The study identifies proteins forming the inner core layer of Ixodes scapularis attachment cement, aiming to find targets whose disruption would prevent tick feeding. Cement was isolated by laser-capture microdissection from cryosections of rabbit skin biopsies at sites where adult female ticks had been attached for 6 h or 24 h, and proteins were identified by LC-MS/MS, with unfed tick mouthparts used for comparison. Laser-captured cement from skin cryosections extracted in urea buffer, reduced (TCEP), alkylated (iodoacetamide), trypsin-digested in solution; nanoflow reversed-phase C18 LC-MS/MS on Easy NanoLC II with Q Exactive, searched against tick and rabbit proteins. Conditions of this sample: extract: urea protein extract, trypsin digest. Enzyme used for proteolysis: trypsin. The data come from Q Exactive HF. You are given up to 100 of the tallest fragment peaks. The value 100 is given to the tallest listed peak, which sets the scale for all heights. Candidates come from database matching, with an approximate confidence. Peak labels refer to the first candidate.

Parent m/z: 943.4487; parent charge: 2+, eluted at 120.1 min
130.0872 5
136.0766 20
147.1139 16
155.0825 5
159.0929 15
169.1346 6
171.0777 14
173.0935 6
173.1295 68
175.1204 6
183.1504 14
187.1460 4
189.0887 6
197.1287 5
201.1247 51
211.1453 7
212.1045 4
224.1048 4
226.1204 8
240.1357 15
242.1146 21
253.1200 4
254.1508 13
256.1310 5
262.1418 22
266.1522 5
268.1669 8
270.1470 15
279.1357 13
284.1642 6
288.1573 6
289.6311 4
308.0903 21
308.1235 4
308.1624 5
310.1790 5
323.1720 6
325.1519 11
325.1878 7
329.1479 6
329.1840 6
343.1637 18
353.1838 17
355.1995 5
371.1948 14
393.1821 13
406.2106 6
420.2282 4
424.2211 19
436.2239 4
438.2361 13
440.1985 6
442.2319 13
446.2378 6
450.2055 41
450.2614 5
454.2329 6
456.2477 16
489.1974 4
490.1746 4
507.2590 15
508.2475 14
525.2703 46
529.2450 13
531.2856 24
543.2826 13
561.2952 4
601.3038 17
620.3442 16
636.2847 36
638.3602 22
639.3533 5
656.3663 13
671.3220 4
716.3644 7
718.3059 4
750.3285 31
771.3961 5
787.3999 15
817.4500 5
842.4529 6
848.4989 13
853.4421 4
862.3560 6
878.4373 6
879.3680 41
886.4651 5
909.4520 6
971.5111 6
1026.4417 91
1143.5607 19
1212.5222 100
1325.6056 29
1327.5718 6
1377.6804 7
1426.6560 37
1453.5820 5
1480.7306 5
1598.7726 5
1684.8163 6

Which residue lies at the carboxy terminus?
K = lysine.

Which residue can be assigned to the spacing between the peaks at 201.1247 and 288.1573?
Between the peaks lies a gap of 87.0326, matching serine (S), for which the residue mass is 87.0320.

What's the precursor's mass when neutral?
It is 1884.883 Da, since (m/z − 1.00728) × 2 gives that value.

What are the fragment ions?
y1 +K 147.1139, y2 +D 262.1418, y3 +M 393.1821, y4 +G 450.2055, y5 +W 636.2847, y6 +N 750.3285, y7 +E 879.3680, y8 +F 1026.4417, y9 +W 1212.5222, y10 +L 1325.6056, y11 +T 1426.6560, b2 +SL 201.1247, b3 +S 288.1573, b6 +TAT 561.2952, y1-NH3 130.0872, b3-H2O 270.1470, b4-H2O 371.1948, b5-H2O 442.2319, b6-H2O 543.2826, b7-H2O 656.3663, b8-H2O 842.4529, a2 173.1295, int TA-H2O 155.0825, int ST-H2O 171.0777, int TA 173.0935, int ST 189.0887, int NWGM 489.1974, immonium W 159.0929

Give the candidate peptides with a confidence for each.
{"SLSTATLWFENWGMDK": "99%"}

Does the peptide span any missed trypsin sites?
No, none.

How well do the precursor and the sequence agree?
We calculate m/z 943.4431, so the error is +5.9 ppm.